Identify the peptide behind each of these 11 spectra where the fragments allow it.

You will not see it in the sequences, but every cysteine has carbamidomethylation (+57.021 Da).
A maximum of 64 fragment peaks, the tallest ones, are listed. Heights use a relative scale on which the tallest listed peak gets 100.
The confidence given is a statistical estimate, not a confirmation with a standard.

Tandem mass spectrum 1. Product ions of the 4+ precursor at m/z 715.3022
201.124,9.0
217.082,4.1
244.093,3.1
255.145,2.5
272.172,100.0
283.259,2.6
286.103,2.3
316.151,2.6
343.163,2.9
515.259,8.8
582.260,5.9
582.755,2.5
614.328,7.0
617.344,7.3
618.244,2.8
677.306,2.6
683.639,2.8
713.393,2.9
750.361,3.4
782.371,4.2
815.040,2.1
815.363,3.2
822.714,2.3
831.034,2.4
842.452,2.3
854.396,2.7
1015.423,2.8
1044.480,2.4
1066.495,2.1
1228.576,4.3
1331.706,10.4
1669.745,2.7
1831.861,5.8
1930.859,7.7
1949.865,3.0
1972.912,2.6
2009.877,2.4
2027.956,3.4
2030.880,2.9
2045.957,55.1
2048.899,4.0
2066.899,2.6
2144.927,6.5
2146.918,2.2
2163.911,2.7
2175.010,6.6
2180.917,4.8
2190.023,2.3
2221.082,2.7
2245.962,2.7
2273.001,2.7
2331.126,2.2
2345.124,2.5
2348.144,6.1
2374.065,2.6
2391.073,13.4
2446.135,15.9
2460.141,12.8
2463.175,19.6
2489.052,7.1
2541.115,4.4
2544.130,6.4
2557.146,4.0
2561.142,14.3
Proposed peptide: SES[Phospho]GTDLREHS[Phospho]PSESEKEVVGADPR [0.45]; SESGT[Phospho]DLREHS[Phospho]PSESEKEVVGADPR [0.10]; SESGTDLREHS[Phospho]PSES[Phospho]EKEVVGADPR [0.10]; SESGTDLREHS[Phospho]PS[Phospho]ESEKEVVGADPR [0.05]
The doubt is over which residue is modified.
Matched peaks (first sequence): 217.082 [b2], 244.093 [int(GAD)], 255.145 [y2-17], 272.172 [y2], 286.103 [b3-98], 343.163 [int(VGAD)], 515.259 [y5], 614.328 [y6], 713.393 [y7], 750.361 [y14(2+)], 842.452 [y8], 2146.918 [b19-98], 2245.962 [b20-98], 2489.052 [b23-98], 2544.130 [y23-98]

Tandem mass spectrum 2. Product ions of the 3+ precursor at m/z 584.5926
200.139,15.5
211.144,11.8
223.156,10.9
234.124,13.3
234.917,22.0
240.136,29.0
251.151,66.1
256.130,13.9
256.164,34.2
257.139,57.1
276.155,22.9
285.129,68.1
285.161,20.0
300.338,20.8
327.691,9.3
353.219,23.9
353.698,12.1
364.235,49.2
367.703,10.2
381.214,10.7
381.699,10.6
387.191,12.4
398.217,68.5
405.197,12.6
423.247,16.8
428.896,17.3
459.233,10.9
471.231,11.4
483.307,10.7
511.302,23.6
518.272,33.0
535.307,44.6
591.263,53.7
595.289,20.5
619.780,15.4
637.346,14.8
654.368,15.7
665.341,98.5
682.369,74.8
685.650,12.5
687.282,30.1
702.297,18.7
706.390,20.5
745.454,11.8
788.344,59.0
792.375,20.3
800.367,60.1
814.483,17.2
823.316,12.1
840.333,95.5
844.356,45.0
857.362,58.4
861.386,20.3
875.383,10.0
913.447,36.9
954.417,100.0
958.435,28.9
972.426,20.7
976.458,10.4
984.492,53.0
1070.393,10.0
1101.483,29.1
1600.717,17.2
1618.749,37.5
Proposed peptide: GNLLHFPSS[Phospho]QGEEEK [0.80]; GNLLHFPS[Phospho]SQGEEEK [0.20]
The doubt is over which residue is modified.
Matched peaks (first sequence): 276.155 [y2], 285.161 [b3], 364.235 [int(LLH)], 381.214 [b4-17], 381.699 [b7-17(2+)], 387.191 [y3-18], 398.217 [int(LHF)], 405.197 [y3], 511.302 [int(LLHF)], 518.272 [b5-17], 535.307 [b5], 591.263 [y5], 654.368 [a6], 665.341 [b6-17], 682.369 [b6], 702.297 [y6-17], 788.344 [y7-98], 875.383 [y8-98], 972.426 [y9-98], 1070.393 [y9]

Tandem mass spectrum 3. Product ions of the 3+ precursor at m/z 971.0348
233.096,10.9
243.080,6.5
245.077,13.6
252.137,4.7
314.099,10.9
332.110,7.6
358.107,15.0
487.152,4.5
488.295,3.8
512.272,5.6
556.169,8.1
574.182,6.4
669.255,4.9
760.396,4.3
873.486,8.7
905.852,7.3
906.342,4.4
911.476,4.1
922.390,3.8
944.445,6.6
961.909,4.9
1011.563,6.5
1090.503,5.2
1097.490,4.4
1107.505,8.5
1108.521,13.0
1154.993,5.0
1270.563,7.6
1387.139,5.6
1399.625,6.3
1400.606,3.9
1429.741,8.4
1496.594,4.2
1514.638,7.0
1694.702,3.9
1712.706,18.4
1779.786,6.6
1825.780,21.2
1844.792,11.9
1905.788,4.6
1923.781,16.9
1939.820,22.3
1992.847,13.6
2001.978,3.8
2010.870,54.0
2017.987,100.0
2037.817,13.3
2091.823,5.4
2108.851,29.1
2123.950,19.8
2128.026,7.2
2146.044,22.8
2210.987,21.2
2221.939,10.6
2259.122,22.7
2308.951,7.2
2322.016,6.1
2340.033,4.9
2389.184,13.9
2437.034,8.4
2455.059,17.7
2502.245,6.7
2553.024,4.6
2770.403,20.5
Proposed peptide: EMDESLANLS[Phospho]EDEYYS[Phospho]EEERNAK [0.95]
PTMs: phosphorylation on S10 and phosphorylation on S16
Matched peaks: 233.096 [a2], 243.080 [b2-18], 314.099 [int(DES-18)], 332.110 [int(DES)], 358.107 [b3-18], 487.152 [b4-18], 488.295 [y4], 574.182 [b5-18], 905.852 [y14-98(2+)], 944.445 [y8-98], 1107.505 [y9-98], 1154.993 [y19-98(2+)], 1270.563 [y10-98], 1399.625 [y11-98], 1514.638 [y12-98], 1923.781 [y15-98], 2037.817 [y16-98], 2108.851 [y17-98], 2221.939 [y18-98], 2308.951 [y19-98], 2553.024 [y21-98]

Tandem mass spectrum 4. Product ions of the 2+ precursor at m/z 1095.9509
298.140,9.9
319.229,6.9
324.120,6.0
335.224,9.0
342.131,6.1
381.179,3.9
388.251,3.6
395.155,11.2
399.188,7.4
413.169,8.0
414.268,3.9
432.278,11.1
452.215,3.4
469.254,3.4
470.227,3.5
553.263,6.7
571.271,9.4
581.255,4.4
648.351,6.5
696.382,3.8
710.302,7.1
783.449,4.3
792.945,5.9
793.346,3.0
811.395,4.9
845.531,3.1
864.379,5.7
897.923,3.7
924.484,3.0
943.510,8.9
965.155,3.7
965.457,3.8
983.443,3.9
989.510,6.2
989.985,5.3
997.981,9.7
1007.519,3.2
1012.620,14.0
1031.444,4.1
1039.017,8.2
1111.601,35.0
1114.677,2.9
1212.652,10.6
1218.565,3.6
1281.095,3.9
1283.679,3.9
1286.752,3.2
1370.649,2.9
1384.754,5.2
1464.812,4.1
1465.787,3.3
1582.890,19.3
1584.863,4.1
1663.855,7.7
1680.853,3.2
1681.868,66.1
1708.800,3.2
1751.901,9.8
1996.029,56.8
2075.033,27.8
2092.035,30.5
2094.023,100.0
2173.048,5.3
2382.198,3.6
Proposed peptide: S[Phospho]LS[Phospho]QGSTNSNMLDVQGGAHK [0.25]; S[Phospho]LSQGST[Phospho]NSNMLDVQGGAHK [0.25]; S[Phospho]LSQGS[Phospho]TNSNMLDVQGGAHK [0.25]
The doubt is over which residue is modified.
Matched peaks (first sequence): 469.254 [y5], 696.382 [y7], 811.395 [y8], 924.484 [y9], 1370.649 [y13]

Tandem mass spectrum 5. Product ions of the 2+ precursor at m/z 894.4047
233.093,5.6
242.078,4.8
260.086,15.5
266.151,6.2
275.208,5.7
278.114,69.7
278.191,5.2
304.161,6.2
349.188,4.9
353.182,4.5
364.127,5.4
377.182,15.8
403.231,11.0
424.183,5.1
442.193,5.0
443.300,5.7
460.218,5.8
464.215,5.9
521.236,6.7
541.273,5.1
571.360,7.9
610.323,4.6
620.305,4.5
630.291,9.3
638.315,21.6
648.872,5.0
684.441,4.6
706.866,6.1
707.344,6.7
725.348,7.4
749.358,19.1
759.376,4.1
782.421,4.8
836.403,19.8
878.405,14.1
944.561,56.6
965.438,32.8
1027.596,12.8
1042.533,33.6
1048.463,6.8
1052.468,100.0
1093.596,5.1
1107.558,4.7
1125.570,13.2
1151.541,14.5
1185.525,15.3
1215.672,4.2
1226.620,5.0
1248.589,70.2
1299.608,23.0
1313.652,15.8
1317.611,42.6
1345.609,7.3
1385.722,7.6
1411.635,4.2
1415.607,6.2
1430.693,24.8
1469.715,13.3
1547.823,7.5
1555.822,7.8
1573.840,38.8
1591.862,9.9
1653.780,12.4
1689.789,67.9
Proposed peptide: YNVSTT[Phospho]PYLQS[Phospho]VKK [0.98]
PTMs: phosphorylation on T6 and phosphorylation on S11
Matched peaks: 275.208 [y2], 278.114 [b2], 349.188 [a3], 377.182 [b3], 443.300 [y4-98], 464.215 [b4], 541.273 [y4], 571.360 [y5-98], 684.441 [y6-98], 706.866 [y12-98(2+)], 782.421 [y6], 944.561 [y8-98], 1042.533 [y8], 1125.570 [y9-98], 1226.620 [y10-98], 1313.652 [y11-98], 1411.635 [y11]

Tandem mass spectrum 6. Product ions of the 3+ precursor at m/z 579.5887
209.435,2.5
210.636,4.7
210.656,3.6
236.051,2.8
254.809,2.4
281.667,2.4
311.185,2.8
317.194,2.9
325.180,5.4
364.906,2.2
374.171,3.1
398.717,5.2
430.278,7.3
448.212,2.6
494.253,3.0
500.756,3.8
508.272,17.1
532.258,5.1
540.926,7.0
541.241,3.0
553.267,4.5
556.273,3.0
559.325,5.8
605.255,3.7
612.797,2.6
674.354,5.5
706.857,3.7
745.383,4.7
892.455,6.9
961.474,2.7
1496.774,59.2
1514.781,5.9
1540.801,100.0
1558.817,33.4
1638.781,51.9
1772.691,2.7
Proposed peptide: RS[Phospho]RPTS[Phospho]FADELAAR [0.55]; RSRPT[Phospho]S[Phospho]FADELAAR [0.20]; RS[Phospho]RPT[Phospho]SFADELAAR [0.15]
The doubt is over which residue is modified.
Matched peaks (first sequence): 317.194 [y3], 374.171 [b6-98(2+)], 430.278 [y4], 559.325 [y5], 605.255 [b10-98(2+)], 674.354 [y6], 745.383 [y7], 892.455 [y8], 961.474 [y9-98]

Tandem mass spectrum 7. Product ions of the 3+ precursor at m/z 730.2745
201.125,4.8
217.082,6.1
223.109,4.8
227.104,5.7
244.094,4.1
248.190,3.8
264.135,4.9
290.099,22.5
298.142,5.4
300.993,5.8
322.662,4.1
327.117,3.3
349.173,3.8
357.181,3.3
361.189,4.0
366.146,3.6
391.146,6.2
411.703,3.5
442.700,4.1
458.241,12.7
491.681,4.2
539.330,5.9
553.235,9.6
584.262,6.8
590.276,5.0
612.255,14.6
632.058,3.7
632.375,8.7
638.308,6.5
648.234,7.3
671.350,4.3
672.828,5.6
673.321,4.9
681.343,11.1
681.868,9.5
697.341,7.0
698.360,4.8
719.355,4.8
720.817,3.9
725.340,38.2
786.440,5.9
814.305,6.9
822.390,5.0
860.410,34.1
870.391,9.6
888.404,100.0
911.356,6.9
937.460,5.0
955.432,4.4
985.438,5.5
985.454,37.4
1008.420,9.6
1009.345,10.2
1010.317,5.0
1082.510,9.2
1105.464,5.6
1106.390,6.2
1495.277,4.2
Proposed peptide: SYSHHLYPPPPS[Phospho]PCTDS[Phospho]S [0.45]; SYSHHLYPPPPS[Phospho]PCTDSS[Phospho] [0.40]; SYSHHLYPPPPS[Phospho]PCT[Phospho]DSS [0.10]
The doubt is over which residue is modified.
Matched peaks (first sequence): 217.082 [int(TD)], 223.109 [a2], 290.099 [y3-98], 391.146 [y4-98], 584.262 [a5], 612.255 [b5], 648.234 [y6-98], 673.321 [b12-98(2+)], 697.341 [a6], 725.340 [b6], 860.410 [a7], 870.391 [b7-18], 888.404 [b7], 985.454 [b8], 1009.345 [y9-98], 1082.510 [b9], 1106.390 [y10-98]

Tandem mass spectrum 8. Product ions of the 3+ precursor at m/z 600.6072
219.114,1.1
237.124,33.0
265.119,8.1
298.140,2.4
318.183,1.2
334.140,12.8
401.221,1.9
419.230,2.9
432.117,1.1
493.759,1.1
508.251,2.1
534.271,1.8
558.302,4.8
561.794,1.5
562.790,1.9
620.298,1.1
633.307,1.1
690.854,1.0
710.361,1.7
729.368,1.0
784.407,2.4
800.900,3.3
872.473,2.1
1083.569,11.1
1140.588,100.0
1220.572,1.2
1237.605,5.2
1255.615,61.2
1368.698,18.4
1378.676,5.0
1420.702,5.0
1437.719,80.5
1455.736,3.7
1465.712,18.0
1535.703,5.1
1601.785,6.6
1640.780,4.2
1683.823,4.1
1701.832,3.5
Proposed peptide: TYS[Phospho]IDGPNASRPQSAR [0.90]
PTMs: phosphorylation on S3
Matched peaks: 237.124 [a2], 265.119 [b2], 334.140 [b3-98], 401.221 [y7(2+)], 432.117 [b3], 493.759 [y9(2+)], 558.302 [y5], 561.794 [y11-18(2+)], 784.407 [y7-17], 800.900 [y15-98(2+)], 872.473 [y8], 1083.569 [y10], 1140.588 [y11], 1237.605 [y12-18], 1255.615 [y12], 1368.698 [y13], 1437.719 [y14-98], 1535.703 [y14]

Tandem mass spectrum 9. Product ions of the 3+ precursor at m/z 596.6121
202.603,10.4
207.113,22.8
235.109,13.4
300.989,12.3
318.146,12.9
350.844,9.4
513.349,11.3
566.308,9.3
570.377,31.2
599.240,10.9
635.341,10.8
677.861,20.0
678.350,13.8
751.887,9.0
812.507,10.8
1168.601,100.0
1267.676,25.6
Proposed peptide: TSFSVGS[Phospho]DDELGPIRK [0.80]; TSFS[Phospho]VGSDDELGPIRK [0.05]
The doubt is over which residue is modified.
Matched peaks (first sequence): 207.113 [int(SF-28)], 235.109 [int(SF)], 318.146 [b3-18], 513.349 [y4], 570.377 [y5], 677.861 [y13-98(2+)], 812.507 [y7], 1168.601 [y11-98], 1267.676 [y12-98]

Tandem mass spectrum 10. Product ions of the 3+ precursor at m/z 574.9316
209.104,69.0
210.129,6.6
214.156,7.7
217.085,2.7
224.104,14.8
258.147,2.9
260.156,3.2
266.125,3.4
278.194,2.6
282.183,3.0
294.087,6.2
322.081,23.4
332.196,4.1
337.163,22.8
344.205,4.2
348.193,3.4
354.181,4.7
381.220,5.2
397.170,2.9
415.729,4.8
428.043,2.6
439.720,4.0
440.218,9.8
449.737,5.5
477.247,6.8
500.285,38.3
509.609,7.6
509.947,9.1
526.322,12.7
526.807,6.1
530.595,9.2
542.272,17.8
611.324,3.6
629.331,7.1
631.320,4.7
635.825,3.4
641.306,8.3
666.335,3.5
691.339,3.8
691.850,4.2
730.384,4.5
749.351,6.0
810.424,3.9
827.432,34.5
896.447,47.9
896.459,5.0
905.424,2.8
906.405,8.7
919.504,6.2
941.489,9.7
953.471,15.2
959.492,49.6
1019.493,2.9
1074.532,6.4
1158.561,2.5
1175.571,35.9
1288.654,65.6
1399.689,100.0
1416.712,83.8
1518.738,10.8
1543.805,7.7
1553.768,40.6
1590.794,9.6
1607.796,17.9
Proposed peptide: AHQITDES[Phospho]LESTRR [0.85]; AHQIT[Phospho]DESLESTRR [0.05]
The doubt is over which residue is modified.
PTMs: phosphorylation on S8
Matched peaks (first sequence): 209.104 [b2], 260.156 [y4(2+)], 266.125 [int(HQ)], 337.163 [b3], 381.220 [y6(2+)], 415.729 [y7-98(2+)], 542.272 [precursor-98(3+)], 631.320 [y5-17], 959.492 [y8-98], 1074.532 [y9-98], 1175.571 [y10-98], 1288.654 [y11-98], 1416.712 [y12-98], 1553.768 [y13-98]

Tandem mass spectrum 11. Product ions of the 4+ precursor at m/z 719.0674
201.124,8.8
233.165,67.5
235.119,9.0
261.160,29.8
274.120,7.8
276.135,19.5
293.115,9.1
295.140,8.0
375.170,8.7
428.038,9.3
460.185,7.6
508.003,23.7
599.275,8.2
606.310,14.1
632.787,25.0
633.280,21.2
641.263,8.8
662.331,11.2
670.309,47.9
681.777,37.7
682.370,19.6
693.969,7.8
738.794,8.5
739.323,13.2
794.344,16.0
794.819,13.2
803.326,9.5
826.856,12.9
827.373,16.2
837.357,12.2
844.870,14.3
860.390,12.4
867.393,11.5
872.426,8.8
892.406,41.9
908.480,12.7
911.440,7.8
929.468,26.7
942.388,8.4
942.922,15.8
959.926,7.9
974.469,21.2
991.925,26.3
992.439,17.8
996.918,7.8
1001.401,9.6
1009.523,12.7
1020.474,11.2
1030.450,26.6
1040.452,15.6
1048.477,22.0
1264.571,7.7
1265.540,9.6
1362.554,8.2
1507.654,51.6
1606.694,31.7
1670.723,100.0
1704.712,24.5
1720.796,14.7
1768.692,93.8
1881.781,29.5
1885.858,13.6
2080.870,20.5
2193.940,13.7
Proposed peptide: IFQGSFGGPTLYENPHYQS[Phospho]PNM[Oxidation]HR [0.99]
PTMs: phosphorylation on S19 and oxidation on M22
Matched peaks: 233.165 [a2], 235.119 [int(PH)], 261.160 [b2], 276.135 [int(FQ)], 293.115 [int(YE)], 606.310 [y5-64], 632.787 [y10-98(2+)], 662.331 [b6-18], 670.309 [y5], 681.777 [y10(2+)], 693.969 [y16(3+)], 738.794 [y11(2+)], 739.323 [y6-98], 794.819 [y12-17(2+)], 803.326 [y12(2+)], 867.393 [y7-98], 892.406 [y14-98(2+)], 942.922 [y15-98(2+)], 959.926 [y15-64(2+)], 974.469 [b10-18], 991.925 [y15(2+)], 1030.450 [y8-98], 1040.452 [y16(2+)], 1048.477 [y18-98(2+)], 1264.571 [y10-98], 1362.554 [y10], 1507.654 [y12-98], 1670.723 [y13-98], 1704.712 [y13-64], 1768.692 [y13], 1881.781 [y14], 2193.940 [y18]

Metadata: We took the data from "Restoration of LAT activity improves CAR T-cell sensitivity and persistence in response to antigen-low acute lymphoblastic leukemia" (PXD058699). Sample origin: Homo sapiens. The enzyme used for digestion was trypsin. Data acquired on Q Exactive HF-X. Multiply charged fragments may be listed at their singly charged m/z, since the data were charge-deconvoluted.